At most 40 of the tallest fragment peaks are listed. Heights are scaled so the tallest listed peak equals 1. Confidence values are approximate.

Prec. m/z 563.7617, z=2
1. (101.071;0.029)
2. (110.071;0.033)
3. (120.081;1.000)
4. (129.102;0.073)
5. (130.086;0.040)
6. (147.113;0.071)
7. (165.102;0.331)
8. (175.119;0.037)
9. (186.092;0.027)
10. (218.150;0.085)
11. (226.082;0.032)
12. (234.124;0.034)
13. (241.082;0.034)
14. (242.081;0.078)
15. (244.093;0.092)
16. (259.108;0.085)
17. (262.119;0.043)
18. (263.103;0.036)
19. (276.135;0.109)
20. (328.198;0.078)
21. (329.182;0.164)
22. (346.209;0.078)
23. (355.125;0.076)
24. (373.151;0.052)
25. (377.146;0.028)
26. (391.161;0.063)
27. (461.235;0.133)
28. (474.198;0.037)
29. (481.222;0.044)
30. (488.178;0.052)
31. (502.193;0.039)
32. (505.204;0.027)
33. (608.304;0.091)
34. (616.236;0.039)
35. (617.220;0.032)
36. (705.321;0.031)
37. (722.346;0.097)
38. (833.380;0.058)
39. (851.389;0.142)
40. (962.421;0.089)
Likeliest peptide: FQENFDQAK
Assignment confidence: high, 99%
Formula: C50H71N13O17
Monoisotopic mass: 1125.5091 Da
Mass error: -0.2 ppm
Intensity explained: 79%
Backbone bonds with an ion: 7 of 8
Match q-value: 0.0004
Source protein: protein-glutamine gamma-glutamyltransferase (O3P69_015979, A0AAW0T978)
Neutral mass: 1125.509 Da
Order not shown by the fragments: F1-Q2
Annotation:
101.071	imm(Q)
120.081	imm(F)
129.102	y1-H2O
130.086	y1-NH3
147.113	y1
218.150	y2
226.082	EN-H2O internal
234.124	NF-CO internal
244.093	EN internal
259.108	b2-NH3
262.119	NF internal
263.103	FD internal
276.135	b2
328.198	y3-H2O
329.182	y3-NH3
346.209	y3
373.151	ENF-H2O internal
377.146	NFD internal
391.161	ENF internal
461.235	y4
481.222	y8-H2O^2
502.193	b4-NH3
505.204	NFDQ internal
608.304	y5
705.321	y6-NH3
722.346	y6
833.380	y7-H2O
851.389	y7
962.421	y8-NH3

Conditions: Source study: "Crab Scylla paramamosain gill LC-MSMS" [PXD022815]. Organism: Scylla paramamosain. Gill proteins extracted with 8 M urea and sonication, cleaned up, separated by SDS-PAGE in five fractions, in-gel trypsin digestion, fractions pooled; C18 nanoLC with 194 min gradient on Orbitrap Fusion Lumos, DDA HCD; MaxQuant LFQ. Digest: trypsin. For these measurements the instrument was Orbitrap Fusion Lumos and fragmentation was done by HCD.